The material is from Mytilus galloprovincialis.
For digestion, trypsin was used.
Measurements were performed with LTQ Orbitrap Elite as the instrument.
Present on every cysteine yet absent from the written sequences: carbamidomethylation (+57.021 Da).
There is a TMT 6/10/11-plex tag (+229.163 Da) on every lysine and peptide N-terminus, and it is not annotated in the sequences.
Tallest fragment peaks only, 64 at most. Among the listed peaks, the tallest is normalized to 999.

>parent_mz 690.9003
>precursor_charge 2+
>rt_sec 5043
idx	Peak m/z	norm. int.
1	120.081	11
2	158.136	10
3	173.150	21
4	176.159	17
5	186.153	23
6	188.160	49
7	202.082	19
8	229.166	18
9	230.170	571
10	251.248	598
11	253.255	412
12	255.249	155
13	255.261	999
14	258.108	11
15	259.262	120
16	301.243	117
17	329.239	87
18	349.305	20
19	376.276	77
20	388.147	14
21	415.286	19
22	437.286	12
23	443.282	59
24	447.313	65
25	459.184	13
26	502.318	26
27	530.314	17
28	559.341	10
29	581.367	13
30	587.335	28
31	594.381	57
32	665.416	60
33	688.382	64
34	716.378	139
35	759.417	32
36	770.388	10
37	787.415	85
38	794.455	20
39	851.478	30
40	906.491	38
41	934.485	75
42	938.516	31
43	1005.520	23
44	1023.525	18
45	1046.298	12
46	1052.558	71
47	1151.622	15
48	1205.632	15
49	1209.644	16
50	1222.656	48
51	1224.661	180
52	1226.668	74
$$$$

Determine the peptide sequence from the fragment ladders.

The precursor sits at m/z 690.9003 with charge 2+, so the neutral mass is 1379.786 Da.

y ions read from the C-terminal end; the starting point is water plus a proton (19.018):
y1 376.276: +357.258 = K(+229.16)
y2 447.313: +71.037 = A
y3 594.381: +147.068 = F
y4 665.416: +71.035 = A
y5 794.455: +129.039 = E
y6 851.478: +57.023 = G
y7 938.516: +87.038 = S
y8 1052.558: +114.042 = N
Gap between the last y ion and the whole peptide (MH+): 328.24 = V with the terminal +229.16

b series, read from the N-terminus, beginning at a proton (1.007):
b1 329.239: +328.232 = V with the terminal +229.16
b2 443.282: +114.043 = N
b3 530.314: +87.032 = S
b4 587.335: +57.021 = G
b5 716.378: +129.043 = E
b6 787.415: +71.037 = A
b7 934.485: +147.070 = F
b8 1005.520: +71.035 = A
What is left from the last b ion to MH+ less water: 357.26 = K(+229.16)

Sequence matched: VNSGEAFAK (theoretical mass 1379.781 Da).

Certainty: very strong
Fragment ions:
120.081  F immonium
230.170  cleaved tag
258.108  GEA internal
301.243  a1
329.239  b1
376.276  y1
388.147  NSGE internal
415.286  a2
443.282  b2
447.313  y2
502.318  a3
530.314  b3
559.341  a4
587.335  b4
594.381  y3
665.416  y4
688.382  a5
716.378  b5
759.417  a6
770.388  b6-NH3
787.415  b6
794.455  y5
851.478  y6
906.491  a7
934.485  b7
938.516  y7
1005.520  b8
1052.558  y8